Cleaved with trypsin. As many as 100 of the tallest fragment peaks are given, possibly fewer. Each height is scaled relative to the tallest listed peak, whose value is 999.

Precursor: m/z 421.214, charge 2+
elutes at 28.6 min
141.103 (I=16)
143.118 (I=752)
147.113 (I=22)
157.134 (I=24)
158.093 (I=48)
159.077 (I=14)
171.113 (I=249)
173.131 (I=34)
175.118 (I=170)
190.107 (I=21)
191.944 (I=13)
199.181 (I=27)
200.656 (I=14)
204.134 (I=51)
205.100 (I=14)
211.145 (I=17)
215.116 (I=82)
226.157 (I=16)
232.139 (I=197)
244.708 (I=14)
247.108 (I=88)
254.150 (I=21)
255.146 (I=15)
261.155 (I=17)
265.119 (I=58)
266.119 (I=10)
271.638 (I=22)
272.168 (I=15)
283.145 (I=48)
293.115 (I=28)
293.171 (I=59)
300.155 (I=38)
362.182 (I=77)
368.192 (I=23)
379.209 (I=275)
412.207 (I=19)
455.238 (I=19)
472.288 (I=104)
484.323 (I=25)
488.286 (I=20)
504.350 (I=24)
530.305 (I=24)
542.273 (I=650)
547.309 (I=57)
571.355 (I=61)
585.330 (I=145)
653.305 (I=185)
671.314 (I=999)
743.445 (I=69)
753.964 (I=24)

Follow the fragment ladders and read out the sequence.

The neutral mass is 840.413 Da for the 2+ precursor at m/z 421.214.

y ladder as read from the C-terminus, with water plus a proton (19.018) as the base:
y1 175.118: +156.100 = R
y2 232.139: +57.021 = G
y3 379.209: +147.070 = F
y4 542.273: +163.064 = Y
y5 671.314: +129.041 = E
The whole peptide (MH+) lies 170.11 above the last y ion, matching a mass that would fit A + V, or G + L/I

b ions in order from the N-terminus, measured from a proton (1.007):
b2 171.113: +170.106 = a mass that would fit A + V, or G + L/I
b3 300.155: +129.042 = E

These steps get as far as <170.106>EYFGR, leaving the gaps open.

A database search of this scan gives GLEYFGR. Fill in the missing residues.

The gap of 170.106 is GL, calculated 170.106.
The peptide's calculated mass is 840.413 Da.

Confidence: 98%
Peak assignments:
  671.314 y5
  143.118 a2
  542.273 y4
  379.209 y3
  171.113 b2
  232.139 y2
  653.305 y5-H2O
  175.118 y1
  215.116 y2-NH3
  362.182 y3-NH3
  265.119 int(EY-CO)
  158.093 y1-NH3
  300.155 b3
  293.115 int(EY)
  271.638 y4++
  412.207 prec-H2O++